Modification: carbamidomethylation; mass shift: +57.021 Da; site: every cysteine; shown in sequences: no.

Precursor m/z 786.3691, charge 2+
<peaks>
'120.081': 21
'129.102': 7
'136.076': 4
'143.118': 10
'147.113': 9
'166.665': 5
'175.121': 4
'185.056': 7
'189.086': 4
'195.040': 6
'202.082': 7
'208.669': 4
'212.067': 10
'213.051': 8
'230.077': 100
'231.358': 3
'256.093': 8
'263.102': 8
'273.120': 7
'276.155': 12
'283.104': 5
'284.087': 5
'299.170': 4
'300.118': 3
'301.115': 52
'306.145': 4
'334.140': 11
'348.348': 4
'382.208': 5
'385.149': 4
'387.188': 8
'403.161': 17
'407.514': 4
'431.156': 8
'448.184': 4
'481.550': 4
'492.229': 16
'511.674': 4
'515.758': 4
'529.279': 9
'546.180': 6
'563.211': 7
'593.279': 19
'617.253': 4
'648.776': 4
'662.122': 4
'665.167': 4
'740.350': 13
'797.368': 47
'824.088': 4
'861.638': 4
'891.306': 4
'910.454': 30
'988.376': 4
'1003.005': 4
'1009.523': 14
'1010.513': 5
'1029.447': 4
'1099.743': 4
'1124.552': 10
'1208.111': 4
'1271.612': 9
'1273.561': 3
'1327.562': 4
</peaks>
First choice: DNAFDVLGFTSEEK [0.99]
Mods: none; Error: +5.4 ppm; Intensity explained: 73%; Cleavages seen: 11 of 13; Source protein: Myosin-7 (MYH7, P12883); Protein positions: 333-346; Order not fixed by the main ion series: D1-N2, S11-E12
Annotated peaks: 120.081 immonium F, 129.102 y1-H2O, 147.113 y1, 189.086 internal TS, 202.082 a2, 212.067 b2-H2O, 213.051 b2-NH3, 230.077 b2, 263.102 internal FD, 273.120 a3, 276.155 y2, 283.104 b3-H2O, 284.087 b3-NH3, 301.115 b3, 306.145 internal GFT, 334.140 internal AFD, 387.188 y3-H2O, 431.156 b4-NH3, 448.184 b4, 492.229 y4, 546.180 b5-NH3, 563.211 b5, 593.279 y5, 740.350 y6, 797.368 y7, 910.454 y8, 1009.523 y9, 1124.552 y10, 1271.612 y11

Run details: The biological material was derived from Homo sapiens. Sample details: clinical group: histologically normal; time: adult; material: esophagus; extract: basic reversed-phase peptide fractionation; method: basic reversed-phase fractionation, LTQ Orbitrap Velos; fraction: 11. Tandem mass spectra were obtained by HCD.